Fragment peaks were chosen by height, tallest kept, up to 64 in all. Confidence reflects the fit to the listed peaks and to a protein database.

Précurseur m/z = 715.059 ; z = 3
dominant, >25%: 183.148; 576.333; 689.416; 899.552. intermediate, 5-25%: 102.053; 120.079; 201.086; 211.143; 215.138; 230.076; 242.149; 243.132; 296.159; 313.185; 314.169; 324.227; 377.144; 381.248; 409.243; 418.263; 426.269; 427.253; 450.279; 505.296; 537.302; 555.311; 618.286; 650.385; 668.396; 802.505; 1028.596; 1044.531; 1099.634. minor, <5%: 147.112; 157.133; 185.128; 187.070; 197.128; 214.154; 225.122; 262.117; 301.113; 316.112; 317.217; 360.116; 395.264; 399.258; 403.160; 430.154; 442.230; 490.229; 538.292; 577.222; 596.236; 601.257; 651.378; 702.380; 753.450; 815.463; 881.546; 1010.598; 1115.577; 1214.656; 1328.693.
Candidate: ELAIQIFNDAEPLLASTGLK
Confidence in the match: very high, 99%
Modifications: none
Calculated mass: 2142.1572 Da
Intensity explained: 90%
Protein match: ATP-dependent RNA helicase RhlB (rhlB, Q9KV52)
Location: 95-114
Organism: Vibrio cholerae
Neutral mass: 2142.155 Da
Peak annotations: 102.05 [a1], 120.08 [imm. F], 147.11 [y1], 157.13 [internal LA-CO], 183.15 [internal PL-CO], 185.13 [internal LA], 187.07 [internal DA], 201.09 [internal AE], 211.14 [internal PL], 214.15 [internal IQ-CO], 215.14 [a2], 225.12 [b2-H2O], 230.08 [internal ND], 242.15 [internal IQ], 243.13 [b2], 262.12 [internal FN], 296.16 [b3-H2O], 301.11 [internal NDA], 313.19 [internal AIQ], 314.17 [b3], 316.11 [internal DAE], 317.22 [y3], 324.23 [internal PLL], 377.14 [internal FND], 395.26 [internal PLLA], 399.26 [a4], 409.24 [b4-H2O], 418.26 [y4], 426.27 [internal LAIQ], 427.25 [b4], 430.15 [internal NDAE], 450.28 [y9^2], 490.23 [internal IFND], 505.30 [y5], 537.30 [b5-H2O], 555.31 [b5], 576.33 [y6], 650.39 [b6-H2O], 668.40 [b6], 689.42 [y7], 802.51 [y8], 815.46 [b7], 881.55 [y9-H2O], 899.55 [y9], 1028.60 [y10], 1044.53 [b9], 1099.63 [y11], 1115.58 [b10], 1214.66 [y12], 1328.69 [y13]

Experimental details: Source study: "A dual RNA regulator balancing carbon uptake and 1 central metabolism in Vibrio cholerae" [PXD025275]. Derived from Vibrio cholerae O1 biovar El Tor str. N16961. Sample details: material: cell lysate immunoprecipitate; genotype: wild type with SPA-tagged vcdP over-expression plasmid; treatment: anti-FLAG pull-down; medium: LB; time: mid-log phase. Protein cleavage by trypsin. Fragmentation: HCD; instrument: Q Exactive Plus.